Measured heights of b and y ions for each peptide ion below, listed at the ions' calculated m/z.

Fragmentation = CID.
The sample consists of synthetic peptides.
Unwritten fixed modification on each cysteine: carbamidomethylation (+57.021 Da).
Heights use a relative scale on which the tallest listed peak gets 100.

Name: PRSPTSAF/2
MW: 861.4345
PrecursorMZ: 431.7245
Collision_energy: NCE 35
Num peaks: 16
166.086 58 y1
219.627 1 b4++
237.123 13 y2
254.161 7 b2
270.150 7 b5++
313.666 2 b6++
324.155 3 y3
341.193 2 b3
349.185 41 b7++
383.198 3 y7++
425.203 14 y4
522.256 4 y5
539.294 18 b5
609.288 7 y6
626.326 24 b6
697.363 100 b7

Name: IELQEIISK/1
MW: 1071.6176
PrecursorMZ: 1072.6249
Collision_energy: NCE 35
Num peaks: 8
347.229 9 y3
356.218 74 b3
460.313 32 y4
613.319 65 b5
717.414 9 y6
726.403 100 b6
830.498 15 y7
926.519 15 b8

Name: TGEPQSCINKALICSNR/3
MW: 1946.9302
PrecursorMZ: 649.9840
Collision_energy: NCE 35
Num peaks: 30
288.119 12 b3
289.162 2 y2
325.158 2 y5++
376.194 6 y3
385.172 1 b4
417.219 1 y7++
481.266 3 y8++
513.230 10 b5
536.225 32 y4
538.287 3 y9++
593.780 13 b11++
594.830 9 y10++
600.262 6 b6
674.845 3 y11++
706.864 14 b13++
718.361 13 y12++
760.293 2 b7
762.393 10 y6
782.390 4 y13++
786.879 6 b14++
830.917 100 y14++
833.430 7 y7
873.377 7 b8
887.417 4 b16++
895.438 11 y15++
923.949 2 y16++
987.420 2 b9
1075.568 1 y9
1186.552 1 b11
1299.636 1 b12

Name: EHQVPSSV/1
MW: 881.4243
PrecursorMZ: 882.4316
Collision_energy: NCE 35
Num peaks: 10
267.109 10 b2
389.203 23 y4
395.167 45 b3
488.271 12 y5
494.236 100 b4
591.289 2 b5
616.330 10 y6
678.321 3 b6
753.389 4 y7
765.353 10 b7

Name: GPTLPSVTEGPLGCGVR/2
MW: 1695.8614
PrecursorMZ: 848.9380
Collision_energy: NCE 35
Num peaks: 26
256.129 2 b3
331.209 2 y3
369.213 8 b4
491.239 2 y4
548.261 8 y5
553.298 2 b6
616.309 3 y12++
652.366 9 b7
664.835 55 y13++
721.377 18 y14++
753.414 3 b8
758.398 13 y7
771.901 1 y15++
815.419 33 y8
820.427 2 y16++
882.457 7 b9
939.478 3 b10
944.462 13 y9
1045.510 36 y10
1144.578 6 y11
1149.615 4 b12
1231.610 6 y12
1328.663 100 y13
1366.667 2 b14
1441.747 2 y14
1522.757 2 b16

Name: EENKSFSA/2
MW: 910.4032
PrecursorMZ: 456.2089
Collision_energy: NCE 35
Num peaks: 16
177.087 52 y2
259.092 4 b2
270.145 5 y5++
324.155 8 y3
327.166 5 y6++
368.169 7 b6++
373.135 9 b3
391.688 97 y7++
411.187 44 y4
411.685 100 b7++
501.230 3 b4
539.282 9 y5
588.262 1 b5
653.325 16 y6
735.331 11 b6
822.363 7 b7

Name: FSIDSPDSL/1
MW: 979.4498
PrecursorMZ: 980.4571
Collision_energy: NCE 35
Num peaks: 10
431.214 100 y4
463.219 3 b4
518.246 39 y5
550.251 19 b5
633.273 16 y6
647.304 5 b6
746.357 20 y7
762.330 23 b7
833.389 3 y8
849.362 41 b8

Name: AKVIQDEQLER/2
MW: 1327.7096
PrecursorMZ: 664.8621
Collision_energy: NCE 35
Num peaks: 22
200.139 9 b2
270.679 1 b5++
299.208 19 b3
304.162 5 y2
395.190 2 y6++
412.292 15 b4
417.246 8 y3
459.220 1 y7++
540.350 6 b5
545.304 15 y4
565.296 2 y9++
629.344 20 y10++
655.377 31 b6
674.347 33 y5
784.420 5 b7
789.374 59 y6
912.479 4 b8
917.432 79 y7
1025.563 5 b9
1030.516 100 y8
1129.585 82 y9
1154.605 11 b10

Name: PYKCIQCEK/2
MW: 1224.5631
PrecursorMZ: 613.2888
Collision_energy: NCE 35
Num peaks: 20
261.123 17 b2
275.128 1 b4++
276.155 2 y2
389.218 14 b3
419.183 4 y6++
436.186 19 y3
475.715 3 b7++
483.231 51 y7++
540.236 6 b8++
549.249 18 b4
564.245 57 y4
564.762 19 y8++
662.333 12 b5
677.329 23 y5
790.392 15 b6
837.359 100 y6
950.422 6 b7
965.454 64 y7
1079.465 14 b8
1128.518 8 y8

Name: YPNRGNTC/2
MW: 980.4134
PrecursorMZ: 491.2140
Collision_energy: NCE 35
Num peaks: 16
179.048 25 y1
261.123 10 b2
280.096 23 y2
351.670 7 b6++
361.156 3 y6++
394.139 4 y3
402.193 10 b7++
409.682 100 y7++
451.161 4 y4
531.267 13 b4
588.289 6 b5
607.262 5 y5
702.332 28 b6
721.305 29 y6
803.379 54 b7
818.357 9 y7

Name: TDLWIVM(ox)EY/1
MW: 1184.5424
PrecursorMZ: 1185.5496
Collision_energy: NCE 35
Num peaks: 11
458.159 6 y3
516.245 8 b4
557.228 22 y4
629.329 29 b5
670.312 17 y5
728.398 45 b6
856.391 18 y6
875.433 37 b7
969.475 9 y7
1004.476 100 b8
1084.502 1 y8

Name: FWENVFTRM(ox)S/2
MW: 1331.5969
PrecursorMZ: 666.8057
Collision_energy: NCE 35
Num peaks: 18
253.085 8 y2
334.155 32 b2
409.186 23 y3
463.198 10 b3
500.232 7 y8++
510.234 37 y4
540.767 12 b8++
577.241 8 b4
593.271 11 y9++
614.284 100 b9++
657.302 88 y5
676.309 23 b5
756.371 14 y6
823.377 12 b6
870.414 38 y7
924.425 8 b7
999.456 58 y8
1080.526 27 b8

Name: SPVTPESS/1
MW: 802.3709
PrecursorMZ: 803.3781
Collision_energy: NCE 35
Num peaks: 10
284.160 2 b3
322.124 1 y3
385.208 31 b4
419.177 100 y4
482.261 2 b5
520.225 38 y5
611.304 15 b6
619.293 3 y6
698.336 28 b7
716.346 3 y7

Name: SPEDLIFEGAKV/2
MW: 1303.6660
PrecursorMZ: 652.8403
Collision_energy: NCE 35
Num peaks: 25
185.092 2 b2
246.181 23 y2
314.135 10 b3
317.218 4 y3
325.679 2 y6++
374.240 47 y4
429.162 33 b4
438.763 3 y8++
496.277 9 y9++
503.282 34 y5
542.246 56 b5
560.798 12 y10++
594.301 12 b11++
609.324 75 y11++
655.330 6 b6
763.435 78 y7
802.398 23 b7
876.519 37 y8
931.441 36 b8
988.462 10 b9
991.546 41 y9
1059.499 100 b10
1120.589 25 y10
1187.594 12 b11
1217.641 1 y11